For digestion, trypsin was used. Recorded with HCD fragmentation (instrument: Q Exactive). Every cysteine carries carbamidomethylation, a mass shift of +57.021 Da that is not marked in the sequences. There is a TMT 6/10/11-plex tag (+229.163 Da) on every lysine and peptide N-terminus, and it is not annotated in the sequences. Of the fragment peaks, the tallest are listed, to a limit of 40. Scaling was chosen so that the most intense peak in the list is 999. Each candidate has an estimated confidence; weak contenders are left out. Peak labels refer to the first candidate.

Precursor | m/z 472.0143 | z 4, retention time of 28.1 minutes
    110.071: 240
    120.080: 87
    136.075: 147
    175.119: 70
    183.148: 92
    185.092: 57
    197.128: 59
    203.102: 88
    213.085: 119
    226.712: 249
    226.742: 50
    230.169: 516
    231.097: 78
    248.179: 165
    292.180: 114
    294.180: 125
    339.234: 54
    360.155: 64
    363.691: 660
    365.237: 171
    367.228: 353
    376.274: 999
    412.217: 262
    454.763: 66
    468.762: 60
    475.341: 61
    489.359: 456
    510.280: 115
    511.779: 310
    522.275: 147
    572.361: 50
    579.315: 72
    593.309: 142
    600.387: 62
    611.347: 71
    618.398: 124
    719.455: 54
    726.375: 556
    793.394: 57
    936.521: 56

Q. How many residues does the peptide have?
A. It has 12 residues.

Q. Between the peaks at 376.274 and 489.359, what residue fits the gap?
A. With a residue mass of 113.084, leucine or isoleucine (L/I) matches the gap of 113.085.

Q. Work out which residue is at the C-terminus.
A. Lysine, K.

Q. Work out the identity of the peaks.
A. 110.07 immonium H, 120.08 immonium F, 185.09 int(DP-CO), 203.10 int(TE-CO), 213.09 int(DP), 230.17 cleaved tag, 231.10 int(TE), 339.23 a1, 360.16 int(PFD), 363.69 b4++, 367.23 b1, 376.27 y1, 412.22 b5++, 468.76 b6++, 489.36 y2, 510.28 b7-H2O++, 600.39 y3-H2O, 611.35 b3, 618.40 y3, 719.46 y4, 726.38 b4, 936.52 b6

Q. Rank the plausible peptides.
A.
1. HPFDPLTETELK: very high, 99%

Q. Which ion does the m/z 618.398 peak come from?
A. For m/z 618.398, the assignment is y3: the last 3 residues (ELK), charge 1+.

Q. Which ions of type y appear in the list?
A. y1, y2, y3 and y4.

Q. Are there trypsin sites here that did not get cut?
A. Zero.

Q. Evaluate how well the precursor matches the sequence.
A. Against the calculated m/z of 472.0172, the error is -6.2 ppm.